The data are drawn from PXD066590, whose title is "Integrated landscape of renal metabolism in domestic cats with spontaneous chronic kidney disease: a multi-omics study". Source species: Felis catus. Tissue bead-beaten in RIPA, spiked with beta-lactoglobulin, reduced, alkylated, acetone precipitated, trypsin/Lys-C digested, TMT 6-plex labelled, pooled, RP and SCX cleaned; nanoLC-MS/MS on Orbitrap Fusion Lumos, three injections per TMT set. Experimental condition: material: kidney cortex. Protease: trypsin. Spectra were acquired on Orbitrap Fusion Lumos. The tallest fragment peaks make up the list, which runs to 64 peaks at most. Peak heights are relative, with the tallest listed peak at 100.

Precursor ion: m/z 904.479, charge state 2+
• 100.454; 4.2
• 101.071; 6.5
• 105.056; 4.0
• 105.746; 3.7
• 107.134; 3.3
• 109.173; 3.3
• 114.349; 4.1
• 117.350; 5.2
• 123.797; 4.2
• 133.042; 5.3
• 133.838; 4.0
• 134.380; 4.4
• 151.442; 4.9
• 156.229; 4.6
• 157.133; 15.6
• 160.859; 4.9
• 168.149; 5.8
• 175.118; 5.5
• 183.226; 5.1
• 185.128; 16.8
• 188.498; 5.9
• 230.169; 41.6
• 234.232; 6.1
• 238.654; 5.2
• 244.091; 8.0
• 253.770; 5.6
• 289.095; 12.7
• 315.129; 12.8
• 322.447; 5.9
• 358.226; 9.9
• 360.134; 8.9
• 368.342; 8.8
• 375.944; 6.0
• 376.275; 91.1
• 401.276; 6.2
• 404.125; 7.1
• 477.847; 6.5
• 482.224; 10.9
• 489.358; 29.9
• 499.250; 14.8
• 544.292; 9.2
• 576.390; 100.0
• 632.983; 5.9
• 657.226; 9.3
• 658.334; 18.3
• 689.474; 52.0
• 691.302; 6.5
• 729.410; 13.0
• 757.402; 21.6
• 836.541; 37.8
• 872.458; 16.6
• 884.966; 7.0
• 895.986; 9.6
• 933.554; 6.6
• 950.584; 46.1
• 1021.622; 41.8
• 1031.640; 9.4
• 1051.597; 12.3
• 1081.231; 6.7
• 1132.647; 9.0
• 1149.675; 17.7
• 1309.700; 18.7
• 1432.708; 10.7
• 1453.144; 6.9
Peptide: AIANEC[Carbamidomethyl]QANFISIK[TMT6plex] (confidence 99%)
Modified residues: carbamidomethylation on C6 and a TMT 6/10/11-plex tag on K14
Chemical formula: C76[13C]4H131N20[15N]O24S
Theoretical neutral mass: 1806.9501 Da
Share of listed intensity explained: 67%
Backbone bonds with an ion: 10 of 13
Protein: Transitional endoplasmic reticulum ATPase (VCP, A0ABI7XMA1)
Position in protein: 530-543
Residues whose order the peaks leave open: A1-I2, A3-E5
Peak labels:
• 100.454; 4.2 "?"
• 101.071; 6.5 "Imm-Q"
• 105.056; 4.0 "?"
• 105.746; 3.7 "?"
• 107.134; 3.3 "?"
• 109.173; 3.3 "?"
• 114.349; 4.1 "?"
• 117.350; 5.2 "?"
• 123.797; 4.2 "?"
• 133.042; 5.3 "Imm-C(cam)"
• 133.838; 4.0 "?"
• 134.380; 4.4 "?"
• 151.442; 4.9 "?"
• 156.229; 4.6 "?"
• 157.133; 15.6 "a2"
• 160.859; 4.9 "?"
• 168.149; 5.8 "?"
• 175.118; 5.5 "?"
• 183.226; 5.1 "?"
• 185.128; 16.8 "b2"
• 188.498; 5.9 "?"
• 230.169; 41.6 "whole tag"
• 234.232; 6.1 "?"
• 238.654; 5.2 "?"
• 244.091; 8.0 "int NE"
• 253.770; 5.6 "?"
• 289.095; 12.7 "int C[Carbamidomethyl]Q"
• 315.129; 12.8 "int ANE"
• 322.447; 5.9 "?"
• 358.226; 9.9 "?"
• 360.134; 8.9 "int C[Carbamidomethyl]QA"
• 368.342; 8.8 "?"
• 375.944; 6.0 "?"
• 376.275; 91.1 "y1"
• 401.276; 6.2 "?"
• 404.125; 7.1 "int NEC[Carbamidomethyl]"
• 477.847; 6.5 "?"
• 482.224; 10.9 "b5-NH3"
• 489.358; 29.9 "y2"
• 499.250; 14.8 "b5"
• 544.292; 9.2 "?"
• 576.390; 100.0 "y3"
• 632.983; 5.9 "?"
• 657.226; 9.3 "?"
• 658.334; 18.3 "?"
• 689.474; 52.0 "y4"
• 691.302; 6.5 "?"
• 729.410; 13.0 "?"
• 757.402; 21.6 "?"
• 836.541; 37.8 "y5"
• 872.458; 16.6 "?"
• 884.966; 7.0 "?"
• 895.986; 9.6 "?"
• 933.554; 6.6 "y6-NH3"
• 950.584; 46.1 "y6"
• 1021.622; 41.8 "y7"
• 1031.640; 9.4 "?"
• 1051.597; 12.3 "?"
• 1081.231; 6.7 "?"
• 1132.647; 9.0 "y8-NH3"
• 1149.675; 17.7 "y8"
• 1309.700; 18.7 "y9"
• 1432.708; 10.7 "?"
• 1453.144; 6.9 "?"